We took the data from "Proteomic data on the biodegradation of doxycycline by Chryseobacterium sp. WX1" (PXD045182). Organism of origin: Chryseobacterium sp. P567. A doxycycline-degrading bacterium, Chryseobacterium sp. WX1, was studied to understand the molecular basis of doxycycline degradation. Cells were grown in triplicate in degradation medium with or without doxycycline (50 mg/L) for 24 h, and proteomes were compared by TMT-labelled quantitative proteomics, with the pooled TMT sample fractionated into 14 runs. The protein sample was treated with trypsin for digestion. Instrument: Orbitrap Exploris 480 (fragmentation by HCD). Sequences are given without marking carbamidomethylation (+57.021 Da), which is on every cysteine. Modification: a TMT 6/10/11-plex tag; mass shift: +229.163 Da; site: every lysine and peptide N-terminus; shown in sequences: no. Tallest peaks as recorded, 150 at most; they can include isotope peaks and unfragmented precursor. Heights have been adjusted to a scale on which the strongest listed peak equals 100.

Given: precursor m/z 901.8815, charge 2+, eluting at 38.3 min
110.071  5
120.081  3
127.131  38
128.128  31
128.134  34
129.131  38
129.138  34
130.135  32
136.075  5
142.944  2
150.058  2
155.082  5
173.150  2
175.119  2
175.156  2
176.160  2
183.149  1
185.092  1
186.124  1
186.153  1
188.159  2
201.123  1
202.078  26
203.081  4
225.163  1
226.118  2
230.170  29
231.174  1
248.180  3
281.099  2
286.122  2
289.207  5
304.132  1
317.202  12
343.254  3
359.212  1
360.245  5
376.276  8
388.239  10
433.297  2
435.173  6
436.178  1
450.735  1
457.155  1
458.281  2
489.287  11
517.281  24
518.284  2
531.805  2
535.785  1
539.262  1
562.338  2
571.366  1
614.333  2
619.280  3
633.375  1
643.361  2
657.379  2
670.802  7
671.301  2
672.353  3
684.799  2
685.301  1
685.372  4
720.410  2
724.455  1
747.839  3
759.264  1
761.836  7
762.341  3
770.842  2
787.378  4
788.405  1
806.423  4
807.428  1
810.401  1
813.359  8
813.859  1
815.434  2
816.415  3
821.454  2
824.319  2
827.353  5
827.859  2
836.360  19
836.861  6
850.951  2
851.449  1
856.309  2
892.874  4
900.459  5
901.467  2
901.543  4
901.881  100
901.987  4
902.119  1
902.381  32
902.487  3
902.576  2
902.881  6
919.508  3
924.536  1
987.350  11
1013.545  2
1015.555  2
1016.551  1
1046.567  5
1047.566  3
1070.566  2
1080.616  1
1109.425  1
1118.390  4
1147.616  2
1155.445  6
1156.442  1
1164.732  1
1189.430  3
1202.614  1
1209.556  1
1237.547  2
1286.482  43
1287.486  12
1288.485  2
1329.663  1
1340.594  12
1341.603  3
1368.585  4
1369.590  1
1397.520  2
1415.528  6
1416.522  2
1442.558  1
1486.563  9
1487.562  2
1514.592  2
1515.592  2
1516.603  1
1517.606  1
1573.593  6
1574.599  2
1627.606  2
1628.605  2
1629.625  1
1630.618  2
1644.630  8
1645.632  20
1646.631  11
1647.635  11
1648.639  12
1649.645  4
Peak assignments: none made
Peptide call: no confident match